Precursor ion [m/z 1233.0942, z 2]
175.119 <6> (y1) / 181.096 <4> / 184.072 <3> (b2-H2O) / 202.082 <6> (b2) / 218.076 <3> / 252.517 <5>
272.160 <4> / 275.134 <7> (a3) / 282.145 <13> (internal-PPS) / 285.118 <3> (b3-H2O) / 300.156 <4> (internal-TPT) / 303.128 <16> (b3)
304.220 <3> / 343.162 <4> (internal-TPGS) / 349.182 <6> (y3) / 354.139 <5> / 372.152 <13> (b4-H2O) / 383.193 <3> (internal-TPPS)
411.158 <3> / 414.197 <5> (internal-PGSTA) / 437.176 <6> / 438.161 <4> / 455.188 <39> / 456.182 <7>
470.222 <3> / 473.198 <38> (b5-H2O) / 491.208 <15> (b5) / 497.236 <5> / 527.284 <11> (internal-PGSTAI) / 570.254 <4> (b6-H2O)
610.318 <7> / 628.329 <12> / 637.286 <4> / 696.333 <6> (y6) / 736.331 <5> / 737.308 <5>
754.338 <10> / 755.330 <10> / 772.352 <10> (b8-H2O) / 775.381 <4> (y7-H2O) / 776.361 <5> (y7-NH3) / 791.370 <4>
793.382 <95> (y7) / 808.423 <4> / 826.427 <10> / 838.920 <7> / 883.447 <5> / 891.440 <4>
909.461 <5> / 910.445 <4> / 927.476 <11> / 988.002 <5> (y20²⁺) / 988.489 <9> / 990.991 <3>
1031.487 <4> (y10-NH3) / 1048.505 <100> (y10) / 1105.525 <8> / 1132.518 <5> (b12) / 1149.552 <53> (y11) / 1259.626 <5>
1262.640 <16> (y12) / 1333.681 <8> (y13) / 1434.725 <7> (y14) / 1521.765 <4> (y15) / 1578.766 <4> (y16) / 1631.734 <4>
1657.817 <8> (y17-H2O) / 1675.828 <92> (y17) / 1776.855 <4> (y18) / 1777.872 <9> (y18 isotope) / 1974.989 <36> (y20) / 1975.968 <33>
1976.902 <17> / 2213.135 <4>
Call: [+57.0215]-SGTSTPTTPGSTAITPGTPPSYSSR, 0.75; something unlisted, 0.25

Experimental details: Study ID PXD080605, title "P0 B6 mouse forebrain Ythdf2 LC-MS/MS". In terms of species, the sample is from Mus musculus. Sample conditions: strain: C57BL/6; material: forebrain; time: postnatal day 0; genotype: Mettl14 conditional knockout (Nestin-Cre); treatment: Ythdf2 antibody pull-down; extract: co-immunoprecipitation, in-gel digest. Cleaved with trypsin. Mass spectrometer: Q Exactive Plus. Fragmentation method: HCD.